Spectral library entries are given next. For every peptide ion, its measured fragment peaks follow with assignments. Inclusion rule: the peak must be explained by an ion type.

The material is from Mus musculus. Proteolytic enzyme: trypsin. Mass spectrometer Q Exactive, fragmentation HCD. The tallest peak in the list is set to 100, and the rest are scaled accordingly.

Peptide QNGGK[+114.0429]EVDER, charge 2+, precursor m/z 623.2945
101.071	6	a1
175.119	20	y1
225.098	11	b2-H2O
226.082	11	b2-NH3
243.109	7	b2
304.161	100	y2
419.188	28	y3
445.220	6	y6++
473.734	5	y7++
502.241	7	y8++
518.256	18	y4
614.287	78	precursor-H2O++
647.301	42	y5
889.422	6	y6
924.412	12	b8-H2O
946.454	6	y7
1003.482	26	y8
Est. probability: 99%

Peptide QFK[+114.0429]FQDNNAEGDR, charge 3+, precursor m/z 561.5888
120.081	64	Imm-F
158.092	7	y1-NH3
175.119	49	y1
230.077	6	internal DN
248.138	16	a2
258.123	4	b2-H2O
259.107	5	b2-NH3
276.133	16	b2
324.168	4	b4-H2O++
330.142	4	y3-NH3
347.167	84	y3
390.214	7	internal FK[+114.0429]
458.200	21	y4-H2O
476.209	98	y4
500.711	6	y9-H2O++
501.245	38	b3-NH3
518.270	7	b3
547.246	100	y5
644.265	14	y6-NH3
648.319	15	b4-NH3
661.289	42	y6
758.303	6	y7-NH3
775.340	16	y7
873.331	6	y8-NH3
890.367	23	y8
1001.385	5	y9-NH3
1018.427	5	y9
1165.479	5	y10
Est. probability: 99%